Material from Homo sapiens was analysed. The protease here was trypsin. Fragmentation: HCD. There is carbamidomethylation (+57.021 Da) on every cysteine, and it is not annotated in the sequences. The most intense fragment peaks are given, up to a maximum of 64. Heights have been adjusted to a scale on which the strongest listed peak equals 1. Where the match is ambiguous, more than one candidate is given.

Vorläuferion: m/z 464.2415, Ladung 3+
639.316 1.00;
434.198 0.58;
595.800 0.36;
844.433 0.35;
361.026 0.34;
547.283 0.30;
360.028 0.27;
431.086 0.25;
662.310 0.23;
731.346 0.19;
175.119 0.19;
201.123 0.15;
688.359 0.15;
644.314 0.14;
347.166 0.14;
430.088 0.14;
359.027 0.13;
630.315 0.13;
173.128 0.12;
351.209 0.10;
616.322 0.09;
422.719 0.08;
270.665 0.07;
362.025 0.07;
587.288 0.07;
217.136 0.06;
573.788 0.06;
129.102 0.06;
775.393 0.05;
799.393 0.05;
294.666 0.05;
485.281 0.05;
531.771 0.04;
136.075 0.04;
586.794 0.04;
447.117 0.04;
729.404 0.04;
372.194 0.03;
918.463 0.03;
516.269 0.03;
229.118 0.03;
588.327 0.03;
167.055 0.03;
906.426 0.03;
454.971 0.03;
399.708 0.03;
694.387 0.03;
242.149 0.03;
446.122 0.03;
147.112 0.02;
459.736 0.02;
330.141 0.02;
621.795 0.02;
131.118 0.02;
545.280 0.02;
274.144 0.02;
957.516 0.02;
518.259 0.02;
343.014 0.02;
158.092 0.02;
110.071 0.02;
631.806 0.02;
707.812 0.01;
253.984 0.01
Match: LSQRMLDISGDR
Confidence: 99%
Modifications: none; Chemical formula: C56H99N19O20S; Calculated monoisotopic mass: 1389.7034 Da; Precursor error: -0.6 ppm; Matched intensity: 61%; Bonds covered: 10 of 11; Source protein: Inactive peptidyl-prolyl cis-trans isomerase FKBP6 (FKBP6, O75344); Location: 25-36; Organism: Homo sapiens; Observed mass: 1389.703 Da; Residues whose order the peaks leave open: G10-D11
Interpreted peaks:
- y1, 175.119
- y3, 347.166
- y4, 434.198
- y5, 547.283
- y5(2+), 274.144
- y6, 662.310
- y7, 775.393
- y8, 906.426
- y9(2+), 531.771
- y10(2+), 595.800
- y11(2+), 639.316
- b2, 201.123
- b4, 485.281
- b5, 616.322
- b6, 729.404
- b7, 844.433
- b7(2+), 422.719
- b8, 957.516
- y1-NH3, 158.092
- y3-NH3, 330.141
- y10-H2O(2+), 586.794
- y10-NH3(2+), 587.288
- y11-H2O(2+), 630.315
- a2, 173.128
- a5, 588.327
- int LD, 229.118